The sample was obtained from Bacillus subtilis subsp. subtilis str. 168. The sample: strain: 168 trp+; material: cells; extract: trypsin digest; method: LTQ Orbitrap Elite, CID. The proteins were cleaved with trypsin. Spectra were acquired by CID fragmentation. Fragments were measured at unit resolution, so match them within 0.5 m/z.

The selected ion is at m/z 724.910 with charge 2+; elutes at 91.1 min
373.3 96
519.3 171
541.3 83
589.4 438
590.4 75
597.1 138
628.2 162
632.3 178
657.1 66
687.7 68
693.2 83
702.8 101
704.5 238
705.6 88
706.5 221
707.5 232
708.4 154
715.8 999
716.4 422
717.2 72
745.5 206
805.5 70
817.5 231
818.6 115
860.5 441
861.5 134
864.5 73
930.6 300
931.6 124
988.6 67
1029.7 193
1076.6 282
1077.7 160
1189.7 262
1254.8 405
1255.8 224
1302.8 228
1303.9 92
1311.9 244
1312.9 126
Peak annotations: 715.8 [p-H2O^2] | 860.5 [b8] | 589.4 [y5] | 1254.8 [y11] | 930.6 [y8] | 1076.6 [b10] | 1189.7 [b11] | 1311.9 [y12] | 704.5 [y6] | 817.5 [y7] | 1302.8 [b12] | 1255.8 [y11 M+1] | 745.5 [b7] | 1029.7 [y9] | 632.3 [b6] | 519.3 [b5] | 628.2 [y11^2] | 1077.7 [b10 M+1] | 861.5 [b8 M+1] | 1312.9 [y12 M+1] | 931.6 [y8 M+1] | 818.6 [y7 M+1] | 373.3 [y3] | 1303.9 [b12 M+1] | 705.6 [y6 M+1] | 590.4 [y5 M+1]
Top hit: HGPQVLIDTDLLK
Conf.: 99%
Modifications: none
Chemical formula: C65H109N17O20
Theoretical neutral mass: 1447.8035 Da
Cleavages seen: 10 of 12
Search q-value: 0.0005
From protein: Putative cysteine protease YraA (yraA, O06006)
Residues: 104-116
Precursor neutral mass: 1447.805 Da
Cleavage: one end was not made by the enzyme
Order taken from the database: P3-Q4, T9-D10